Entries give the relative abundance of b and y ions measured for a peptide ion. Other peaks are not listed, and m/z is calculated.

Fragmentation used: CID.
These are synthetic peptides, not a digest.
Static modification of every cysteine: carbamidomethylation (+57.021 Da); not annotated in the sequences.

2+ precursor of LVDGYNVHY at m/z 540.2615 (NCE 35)
[182.081:513] [y(1)]
[213.160:229] [b(2)]
[319.140:34] [y(2)]
[328.187:106] [b(3)]
[348.161:2] [y(5)++]
[385.208:20] [b(4)]
[418.208:19] [y(3)]
[434.185:34] [y(7)++]
[449.725:520] [b(8)++]
[532.251:207] [y(4)]
[548.271:10] [b(5)]
[662.314:15] [b(6)]
[695.315:53] [y(5)]
[752.336:138] [y(6)]
[761.383:15] [b(7)]
[867.363:999] [y(7)]
[898.442:480] [b(8)]
[966.432:25] [y(8)]

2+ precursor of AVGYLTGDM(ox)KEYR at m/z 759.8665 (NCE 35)
[228.134:33] [b(3)]
[338.182:490] [y(2)]
[391.198:74] [b(4)]
[429.195:19] [y(6)++]
[467.225:112] [y(3)]
[504.282:117] [b(5)]
[508.229:67] [y(8)++]
[564.771:171] [y(9)++]
[591.279:4] [b(11)++]
[595.320:106] [y(4)]
[605.329:146] [b(6)]
[646.303:191] [y(10)++]
[662.351:38] [b(7)]
[674.814:999] [y(11)++]
[724.348:188] [y(12)++]
[742.355:991] [y(5)]
[777.378:108] [b(8)]
[857.382:109] [y(6)]
[914.404:630] [y(7)]
[924.413:16] [b(9)]
[1015.451:917] [y(8)]
[1052.508:43] [b(10)]
[1128.535:418] [y(9)]
[1181.551:374] [b(11)]
[1291.599:26] [y(10)]
[1344.614:90] [b(12)]
[1348.620:87] [y(11)]

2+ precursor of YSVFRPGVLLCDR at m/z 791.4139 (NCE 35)
[251.103:11] [b(2)]
[290.146:13] [y(2)]
[350.171:14] [b(3)]
[388.210:1] [y(6)++]
[404.211:2] [b(7)++]
[450.177:28] [y(3)]
[453.745:6] [b(8)++]
[465.247:9] [y(8)++]
[497.239:17] [b(4)]
[510.287:8] [b(9)++]
[543.298:24] [y(9)++]
[563.261:38] [y(4)]
[566.829:13] [b(10)++]
[616.832:29] [y(10)++]
[646.845:9] [b(11)++]
[653.341:334] [b(5)]
[666.366:50] [y(11)++]
[676.345:78] [y(5)]
[704.358:8] [b(12)++]
[709.882:17] [y(12)++]
[750.393:15] [b(6)]
[775.413:26] [y(6)]
[807.415:18] [b(7)]
[832.435:51] [y(7)]
[906.483:73] [b(8)]
[929.487:999] [y(8)]
[1019.567:118] [b(9)]
[1085.588:4] [y(9)]
[1132.651:128] [b(10)]
[1232.657:3] [y(10)]
[1292.682:34] [b(11)]
[1407.709:646] [b(12)]
[1418.757:1] [y(12)]

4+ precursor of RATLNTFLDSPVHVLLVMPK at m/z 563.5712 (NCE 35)
[165.100:1] [b(3)++]
[188.107:1] [y(3)++]
[228.146:5] [b(2)]
[244.166:11] [y(2)]
[278.664:5] [b(5)++]
[294.183:3] [y(5)++]
[329.188:66] [b(6)++]
[329.193:66] [b(3)]
[350.725:3] [y(6)++]
[375.206:20] [y(3)]
[378.235:5] [y(10)+++]
[400.259:13] [y(7)++]
[402.722:130] [b(7)++]
[407.246:5] [y(11)+++]
[442.277:36] [b(4)]
[445.588:18] [y(12)+++]
[459.264:129] [b(8)++]
[468.789:13] [y(8)++]
[474.274:32] [y(4)]
[483.283:135] [y(13)+++]
[516.777:42] [b(9)++]
[517.947:39] [b(14)+++]
[518.323:39] [y(9)++]
[532.306:86] [y(14)+++]
[556.320:75] [b(5)]
[566.849:18] [y(10)++]
[587.359:38] [y(5)]
[593.337:8] [b(16)+++]
[610.365:166] [y(11)++]
[641.697:8] [y(17)+++]
[657.368:152] [b(6)]
[658.354:83] [b(12)++]
[667.879:746] [y(12)++]
[670.040:22] [b(18)+++]
[675.380:14] [y(18)+++]
[699.059:16] [y(19)+++]
[700.443:22] [y(6)]
[702.391:12] [b(19)+++]
[724.421:999] [y(13)++]
[726.883:24] [b(13)++]
[776.418:24] [b(14)++]
[797.955:107] [y(14)++]
[799.511:52] [y(7)]
[804.436:92] [b(7)]
[832.960:3] [b(15)++]
[848.479:24] [y(15)++]
[889.502:4] [b(16)++]
[905.500:2] [y(16)++]
[917.520:5] [b(8)]
[936.570:3] [y(8)]
[939.036:3] [b(17)++]
[1012.566:3] [y(18)++]
[1032.547:1] [b(9)]
[1035.638:1] [y(9)]
[1219.723:1] [y(11)]
[1334.750:1] [y(12)]

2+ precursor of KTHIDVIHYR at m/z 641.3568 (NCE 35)
[230.150:21] [b(2)]
[298.164:4] [b(5)++]
[338.182:117] [y(2)]
[344.200:7] [y(5)++]
[367.209:57] [b(3)]
[404.240:5] [b(7)++]
[458.256:47] [y(7)++]
[472.769:12] [b(8)++]
[475.241:209] [y(3)]
[480.293:105] [b(4)]
[526.785:999] [y(8)++]
[554.301:17] [b(9)++]
[577.309:762] [y(9)++]
[588.325:254] [y(4)]
[595.320:181] [b(5)]
[687.394:430] [y(5)]
[694.388:80] [b(6)]
[802.421:854] [y(6)]
[807.472:107] [b(7)]
[915.505:633] [y(7)]
[944.531:89] [b(8)]
[1052.564:276] [y(8)]
[1107.595:74] [b(9)]
[1153.611:114] [y(9)]

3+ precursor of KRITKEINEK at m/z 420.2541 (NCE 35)
[143.105:21] [b(2)++]
[147.113:187] [y(1)]
[195.603:41] [y(3)++]
[250.171:4] [b(4)++]
[252.145:44] [y(4)++]
[276.155:83] [y(2)]
[285.203:54] [b(2)]
[314.219:601] [b(5)++]
[316.666:107] [y(5)++]
[378.740:201] [b(6)++]
[380.714:147] [y(6)++]
[390.198:211] [y(3)]
[398.287:143] [b(3)]
[431.237:26] [y(7)++]
[435.282:108] [b(7)++]
[492.303:413] [b(8)++]
[499.335:250] [b(4)]
[503.282:632] [y(4)]
[556.825:999] [b(9)++]
[565.830:599] [y(9)++]
[627.430:110] [b(5)]
[632.325:532] [y(5)]
[756.473:32] [b(6)]
[760.420:22] [y(6)]
[869.557:35] [b(7)]
[974.552:3] [y(8)]
[983.600:6] [b(8)]

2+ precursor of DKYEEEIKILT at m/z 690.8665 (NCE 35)
[233.150:44] [y(2)]
[244.129:31] [b(2)]
[294.210:5] [y(5)++]
[346.234:14] [y(3)]
[407.193:70] [b(3)]
[423.253:3] [y(7)++]
[454.206:1] [b(7)++]
[474.329:111] [y(4)]
[518.253:58] [b(8)++]
[536.235:77] [b(4)]
[569.306:38] [y(9)++]
[574.795:391] [b(9)++]
[587.413:92] [y(5)]
[631.337:999] [b(10)++]
[633.353:188] [y(10)++]
[665.278:100] [b(5)]
[716.455:48] [y(6)]
[794.320:92] [b(6)]
[845.498:76] [y(7)]
[907.404:468] [b(7)]
[974.540:88] [y(8)]
[1035.499:211] [b(8)]
[1137.604:164] [y(9)]
[1148.583:254] [b(9)]
[1261.667:30] [b(10)]

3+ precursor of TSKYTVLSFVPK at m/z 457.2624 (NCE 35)
[147.113:9] [y(1)]
[159.095:2] [b(3)++]
[189.087:21] [b(2)]
[244.166:101] [y(2)]
[245.655:33] [y(4)++]
[289.171:209] [y(5)++]
[291.150:17] [b(5)++]
[340.684:366] [b(6)++]
[343.234:131] [y(3)]
[345.713:748] [y(6)++]
[395.247:40] [y(7)++]
[397.226:650] [b(7)++]
[440.742:162] [b(8)++]
[445.771:313] [y(8)++]
[480.245:11] [b(4)]
[490.302:275] [y(4)]
[514.277:41] [b(9)++]
[527.303:9] [y(9)++]
[563.811:96] [b(10)++]
[577.334:999] [y(5)]
[581.293:118] [b(5)]
[591.350:90] [y(10)++]
[612.337:14] [b(11)++]
[634.866:35] [y(11)++]
[680.361:603] [b(6)]
[690.419:635] [y(6)]
[789.487:12] [y(7)]
[793.445:89] [b(7)]
[880.477:13] [b(8)]
[1027.546:11] [b(9)]
[1126.614:1] [b(10)]

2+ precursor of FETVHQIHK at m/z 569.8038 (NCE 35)
[263.161:1] [y(4)++]
[277.118:326] [b(2)]
[284.172:153] [y(2)]
[331.690:126] [y(5)++]
[378.166:247] [b(3)]
[381.224:29] [y(6)++]
[397.256:199] [y(3)]
[428.222:5] [b(7)++]
[431.748:917] [y(7)++]
[477.234:43] [b(4)]
[496.751:494] [b(8)++]
[525.314:359] [y(4)]
[614.293:290] [b(5)]
[662.373:999] [y(5)]
[742.352:279] [b(6)]
[761.442:286] [y(6)]
[855.436:539] [b(7)]
[862.489:531] [y(7)]
[991.532:43] [y(8)]
[992.495:532] [b(8)]

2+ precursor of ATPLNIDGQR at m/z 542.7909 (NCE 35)
[173.092:7] [b(2)]
[175.119:2] [y(1)]
[270.145:1] [b(3)]
[303.178:2] [y(2)]
[360.199:13] [y(3)]
[383.229:9] [b(4)]
[408.222:1] [y(7)++]
[456.749:999] [y(8)++]
[475.226:27] [y(4)]
[497.272:7] [b(5)]
[507.272:6] [y(9)++]
[588.310:15] [y(5)]
[610.356:13] [b(6)]
[702.353:29] [y(6)]
[725.383:8] [b(7)]
[782.404:1] [b(8)]
[815.437:5] [y(7)]
[910.463:3] [b(9)]
[912.490:55] [y(8)]

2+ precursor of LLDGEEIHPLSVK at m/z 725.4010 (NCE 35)
[227.175:34] [b(2)]
[246.181:22] [y(2)]
[333.213:101] [y(3)]
[342.202:40] [b(3)]
[397.250:43] [y(7)++]
[399.224:15] [b(4)]
[446.297:74] [y(4)]
[454.230:9] [b(8)++]
[461.771:21] [y(8)++]
[526.293:34] [y(9)++]
[528.266:42] [b(5)]
[543.350:999] [y(5)]
[554.803:364] [y(10)++]
[559.298:15] [b(10)++]
[612.317:784] [y(11)++]
[652.348:16] [b(12)++]
[657.309:166] [b(6)]
[668.859:263] [y(12)++]
[680.409:663] [y(6)]
[770.393:145] [b(7)]
[793.493:317] [y(7)]
[907.452:793] [b(8)]
[922.536:376] [y(8)]
[1004.505:39] [b(9)]
[1051.578:68] [y(9)]
[1108.600:197] [y(10)]
[1117.589:176] [b(10)]
[1204.621:60] [b(11)]
[1223.627:433] [y(11)]
[1303.689:110] [b(12)]
[1336.711:6] [y(12)]